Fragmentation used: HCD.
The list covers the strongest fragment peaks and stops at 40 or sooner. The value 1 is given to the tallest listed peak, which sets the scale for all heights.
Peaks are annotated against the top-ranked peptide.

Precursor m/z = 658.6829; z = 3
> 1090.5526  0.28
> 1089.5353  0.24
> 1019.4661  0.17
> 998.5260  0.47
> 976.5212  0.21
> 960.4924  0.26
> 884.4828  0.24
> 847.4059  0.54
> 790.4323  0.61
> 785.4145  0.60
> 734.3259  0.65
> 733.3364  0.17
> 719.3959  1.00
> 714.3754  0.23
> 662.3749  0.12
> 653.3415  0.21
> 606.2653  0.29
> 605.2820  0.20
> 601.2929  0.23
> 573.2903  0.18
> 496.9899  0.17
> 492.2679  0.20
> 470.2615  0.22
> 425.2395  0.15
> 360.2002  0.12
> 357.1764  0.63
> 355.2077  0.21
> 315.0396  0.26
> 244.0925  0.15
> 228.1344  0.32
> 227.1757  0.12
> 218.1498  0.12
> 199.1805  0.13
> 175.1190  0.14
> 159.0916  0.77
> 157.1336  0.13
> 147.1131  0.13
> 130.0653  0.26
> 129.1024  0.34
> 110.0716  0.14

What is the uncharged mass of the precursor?
Taking the proton mass 1.00728 off the m/z and then multiplying by 3 gives 1973.027 Da.

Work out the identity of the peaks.
  147.1131 y1 +K
  218.1498 y2 +A
  355.2077 y3 +H
  492.2679 y4 +H
  662.3749 y6 +GL
  719.3959 y7 +G
  360.2002 y7(2+)
  790.4323 y8 +A
  1090.5526 y10 +NW
  601.2929 b5
  714.3754 b6 +I
  785.4145 b7 +A
  884.4828 b8 +V
  998.5260 b9 +N
  129.1024 y1-H2O
  110.0716 imm H
  159.0916 imm W

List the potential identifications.
KQQTDIAVNWAGGLHHAK 0.99
Further peaks fit a co-eluting peptide: INELIQGNMQR, 2+, precursor 658.34. Ions: y1 175.1190, b2 228.1344, b3 357.1764, b4 470.2615, y5 605.2820, y6 733.3364